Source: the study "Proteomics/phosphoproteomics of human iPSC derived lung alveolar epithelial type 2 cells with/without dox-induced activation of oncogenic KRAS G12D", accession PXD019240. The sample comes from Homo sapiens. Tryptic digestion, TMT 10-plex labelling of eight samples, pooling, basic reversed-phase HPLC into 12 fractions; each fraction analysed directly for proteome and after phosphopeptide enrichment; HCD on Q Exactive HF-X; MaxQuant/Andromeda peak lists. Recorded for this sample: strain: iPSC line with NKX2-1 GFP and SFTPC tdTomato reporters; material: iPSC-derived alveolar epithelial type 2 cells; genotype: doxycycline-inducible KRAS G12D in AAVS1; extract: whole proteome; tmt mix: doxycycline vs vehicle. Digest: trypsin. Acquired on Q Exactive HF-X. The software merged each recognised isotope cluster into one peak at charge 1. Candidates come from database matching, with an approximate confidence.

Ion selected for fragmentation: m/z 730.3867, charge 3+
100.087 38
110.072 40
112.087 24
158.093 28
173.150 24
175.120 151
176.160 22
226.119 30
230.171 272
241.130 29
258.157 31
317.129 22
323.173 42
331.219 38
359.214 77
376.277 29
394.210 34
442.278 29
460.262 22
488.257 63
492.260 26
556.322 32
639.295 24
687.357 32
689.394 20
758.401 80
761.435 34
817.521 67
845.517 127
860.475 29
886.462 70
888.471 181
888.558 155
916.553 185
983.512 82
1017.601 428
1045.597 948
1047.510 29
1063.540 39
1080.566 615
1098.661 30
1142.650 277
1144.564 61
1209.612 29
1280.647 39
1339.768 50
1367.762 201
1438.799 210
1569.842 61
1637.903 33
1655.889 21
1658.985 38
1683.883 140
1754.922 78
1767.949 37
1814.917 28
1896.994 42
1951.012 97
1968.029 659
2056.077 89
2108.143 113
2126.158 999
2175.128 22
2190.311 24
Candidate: (tmt)-EEK(tmt)AEPPQAMNALM(ox)R - 80%; or (tmt)-EEK(tmt)AEPPQAM(ox)NALMR - 15%
Too few site-determining ions to place the modification firmly.
Organism: Homo sapiens
Peak assignments under the best match: 112.087 is imm R-NH3; 158.093 is y1-NH3; 175.120 is y1; 230.171 is whole tag; 258.157 is y2-CH4SO; 317.129 is int AMN; 323.173 is int PPQ; 331.219 is a1; 359.214 is b1; 394.210 is int PPQA; 442.278 is y4-CH4SO; 460.262 is a2; 488.257 is b2; 556.322 is y5-CH4SO; 639.295 is int PPQAMN; 758.401 is y7-CH4SO; 817.521 is a3; 845.517 is b3; 886.462 is y8-CH4SO; 888.558 is a4; 916.553 is b4; 983.512 is y9-CH4SO; 1017.601 is a5; 1045.597 is b5; 1047.510 is y9; 1080.566 is y10-CH4SO; 1142.650 is b6; 1144.564 is y10; 1209.612 is y11-CH4SO; 1280.647 is y12-CH4SO; 1339.768 is a8; 1367.762 is b8; 1438.799 is b9; 1569.842 is b10; 1637.903 is y13-CH4SO; 1655.889 is a11; 1683.883 is b11; 1754.922 is b12